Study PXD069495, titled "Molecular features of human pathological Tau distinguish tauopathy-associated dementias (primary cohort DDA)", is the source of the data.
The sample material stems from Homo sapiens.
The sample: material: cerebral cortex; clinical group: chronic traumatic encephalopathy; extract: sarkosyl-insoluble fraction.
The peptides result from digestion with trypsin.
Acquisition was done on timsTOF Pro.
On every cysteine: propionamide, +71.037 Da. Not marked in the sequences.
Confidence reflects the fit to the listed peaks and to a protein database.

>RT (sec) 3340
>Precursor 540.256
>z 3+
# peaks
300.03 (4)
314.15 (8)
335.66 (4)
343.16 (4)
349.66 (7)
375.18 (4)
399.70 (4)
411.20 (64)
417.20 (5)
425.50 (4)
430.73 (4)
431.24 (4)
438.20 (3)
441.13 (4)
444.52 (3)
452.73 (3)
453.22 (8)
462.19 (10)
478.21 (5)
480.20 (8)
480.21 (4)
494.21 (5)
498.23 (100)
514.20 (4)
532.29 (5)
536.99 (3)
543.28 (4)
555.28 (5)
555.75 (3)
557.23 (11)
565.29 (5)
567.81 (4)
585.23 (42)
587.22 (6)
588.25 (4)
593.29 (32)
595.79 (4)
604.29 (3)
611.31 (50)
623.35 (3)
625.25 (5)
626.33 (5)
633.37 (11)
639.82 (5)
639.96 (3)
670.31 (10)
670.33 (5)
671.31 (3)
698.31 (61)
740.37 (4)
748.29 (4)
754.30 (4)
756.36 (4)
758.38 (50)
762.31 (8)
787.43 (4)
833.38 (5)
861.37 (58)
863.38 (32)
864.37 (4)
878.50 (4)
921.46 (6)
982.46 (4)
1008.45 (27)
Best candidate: VHCCLYFISPTGH
Confidence: 99%
PTMs: only the fixed ones | Monoisotopic mass: 1617.7432 Da | Explained intensity: 68% | Cleavages seen: 7 of 12 | From protein: Neuronal-specific septin-3 (SEPTIN3, Q9UH03) | Protein positions: 171-183 | Residues whose order the peaks leave open: V1-C4, T11-H13
Identified fragments: y5 498.23; y4 411.20; b5 698.31; b6 861.37; y7 758.38; y6 611.31; b4 585.23; b7 1008.45; a4 557.23; int CCL 462.19; a5 670.31; y3 314.15; b5^2 349.66; y8 921.46; int CCLY 625.25; a6 833.38; y5-H2O 480.21; y7-H2O 740.37; int SPTG 343.16; b9-H2O^2 595.79